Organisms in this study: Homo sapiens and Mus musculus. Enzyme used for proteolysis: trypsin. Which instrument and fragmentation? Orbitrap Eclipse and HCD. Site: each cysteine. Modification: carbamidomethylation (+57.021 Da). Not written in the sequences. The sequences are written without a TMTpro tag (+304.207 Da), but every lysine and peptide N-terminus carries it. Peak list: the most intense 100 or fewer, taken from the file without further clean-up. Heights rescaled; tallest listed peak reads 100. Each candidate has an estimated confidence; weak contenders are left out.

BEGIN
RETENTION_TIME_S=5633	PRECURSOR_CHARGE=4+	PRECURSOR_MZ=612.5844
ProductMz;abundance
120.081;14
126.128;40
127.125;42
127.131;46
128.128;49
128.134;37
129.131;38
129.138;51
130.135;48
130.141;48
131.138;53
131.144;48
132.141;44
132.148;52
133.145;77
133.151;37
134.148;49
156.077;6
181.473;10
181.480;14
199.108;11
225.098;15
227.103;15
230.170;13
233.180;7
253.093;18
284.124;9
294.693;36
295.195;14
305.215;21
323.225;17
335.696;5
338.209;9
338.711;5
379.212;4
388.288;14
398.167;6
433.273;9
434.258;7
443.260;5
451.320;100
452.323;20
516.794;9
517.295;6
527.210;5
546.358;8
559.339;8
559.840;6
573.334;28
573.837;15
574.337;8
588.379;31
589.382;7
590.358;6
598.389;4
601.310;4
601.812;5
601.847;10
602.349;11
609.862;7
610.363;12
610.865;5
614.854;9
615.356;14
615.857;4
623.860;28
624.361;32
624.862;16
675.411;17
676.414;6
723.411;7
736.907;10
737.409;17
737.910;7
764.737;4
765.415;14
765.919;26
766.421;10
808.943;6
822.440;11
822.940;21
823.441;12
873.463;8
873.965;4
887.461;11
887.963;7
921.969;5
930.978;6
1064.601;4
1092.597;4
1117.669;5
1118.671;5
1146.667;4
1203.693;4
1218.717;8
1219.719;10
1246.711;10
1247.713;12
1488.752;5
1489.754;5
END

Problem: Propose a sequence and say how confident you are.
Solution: ERPPTFLTPEGNESHK (prob. 0.99)

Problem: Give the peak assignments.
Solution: [(451.320, "y1 +K"), (588.379, "y2 +H"), (294.693, "y2^2"), (675.411, "y3 +S"), (338.209, "y3^2"), (601.310, "y8^2"), (434.258, "b1 +E"), (590.358, "b2 +R"), (443.260, "b5^2 +PPT"), (516.794, "b6^2 +F"), (573.334, "b7^2 +L"), (1246.711, "b8 +T"), (623.860, "b8^2"), (736.907, "b10^2 +PE"), (765.415, "b11^2 +G"), (822.440, "b12^2 +N"), (335.696, "b3-17^2"), (614.854, "b8-18^2"), (921.969, "b14-17^2"), (1218.717, "a8"), (199.108, "int PT"), (225.098, "int SH"), (227.103, "int PE"), (284.124, "int PEG"), (398.167, "int PEGN"), (527.210, "int PEGNE"), (120.081, "F immonium"), (305.215, "intact tag"), (126.128, "tag reporter"), (127.125, "tag reporter"), (127.131, "tag reporter"), (128.128, "tag reporter"), (128.134, "tag reporter"), (129.131, "tag reporter"), (129.138, "tag reporter"), (130.135, "tag reporter"), (130.141, "tag reporter"), (131.138, "tag reporter"), (131.144, "tag reporter"), (132.141, "tag reporter"), (132.148, "tag reporter"), (133.145, "tag reporter"), (133.151, "tag reporter"), (134.148, "tag reporter"), (295.195, "y2^2 isotope"), (338.711, "y3^2 isotope"), (452.323, "y1 isotope"), (517.295, "b6^2 isotope"), (573.837, "b7^2 isotope"), (574.337, "b7^2 2nd isotope"), (589.382, "y2 isotope"), (601.812, "y8^2 isotope"), (615.356, "b8-18^2 isotope"), (615.857, "b8-18^2 2nd isotope"), (624.361, "b8^2 isotope"), (624.862, "b8^2 2nd isotope"), (676.414, "y3 isotope"), (737.409, "b10^2 isotope"), (737.910, "b10^2 2nd isotope"), (765.919, "b11^2 isotope"), (766.421, "b11^2 2nd isotope"), (822.940, "b12^2 isotope"), (823.441, "b12^2 2nd isotope"), (1219.719, "a8 isotope"), (1247.713, "b8 isotope")]